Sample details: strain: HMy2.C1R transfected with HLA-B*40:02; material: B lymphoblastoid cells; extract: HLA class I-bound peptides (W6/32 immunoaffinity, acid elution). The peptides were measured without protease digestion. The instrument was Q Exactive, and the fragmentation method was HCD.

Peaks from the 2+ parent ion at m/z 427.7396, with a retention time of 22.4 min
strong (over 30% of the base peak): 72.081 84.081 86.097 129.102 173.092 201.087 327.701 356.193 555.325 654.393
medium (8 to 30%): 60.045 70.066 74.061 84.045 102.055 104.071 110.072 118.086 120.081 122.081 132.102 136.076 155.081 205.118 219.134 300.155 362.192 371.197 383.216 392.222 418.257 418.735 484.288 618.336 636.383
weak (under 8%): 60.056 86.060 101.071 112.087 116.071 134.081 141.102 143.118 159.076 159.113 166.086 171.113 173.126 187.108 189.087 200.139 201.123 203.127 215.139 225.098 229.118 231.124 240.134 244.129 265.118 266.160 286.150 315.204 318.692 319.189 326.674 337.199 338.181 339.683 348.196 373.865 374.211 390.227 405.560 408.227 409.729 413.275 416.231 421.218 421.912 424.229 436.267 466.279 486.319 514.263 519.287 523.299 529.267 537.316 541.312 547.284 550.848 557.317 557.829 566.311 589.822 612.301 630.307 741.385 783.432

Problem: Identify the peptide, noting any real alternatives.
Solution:
* AEVAKHSL: confident

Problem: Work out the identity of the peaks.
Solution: b2 (201.087); a2 (173.092); immonium V (72.081); immonium L/I (86.097); y6 (654.393); y5 (555.325); y3 (356.193); y6 2+ (327.701); immonium K-NH3 (84.081); y7-H2O 2+ (383.216); immonium E (102.055); y2 (219.134); immonium H (110.072); precursor-H2O 2+ (418.735); b4 (371.197); y1 (132.102); immonium S (60.045); y7 2+ (392.222); y4 (484.288); b6-H2O (618.336); b3 (300.155); immonium E-H2O (84.045); b7 2+ (362.192); y6-H2O (636.383); y2-H2O (201.123); y3-H2O (338.181); y5-H2O (537.316); VAKH internal (436.267); HS internal (225.098); y6-NH3 2+ (319.189); AK internal (200.139); y6-H2O 2+ (318.692); AKH internal (337.199); AKHS internal (424.229); y7 (783.432); VA-CO internal (143.118); VA internal (171.113); y4-H2O (466.279); KH internal (266.160); EV internal (229.118)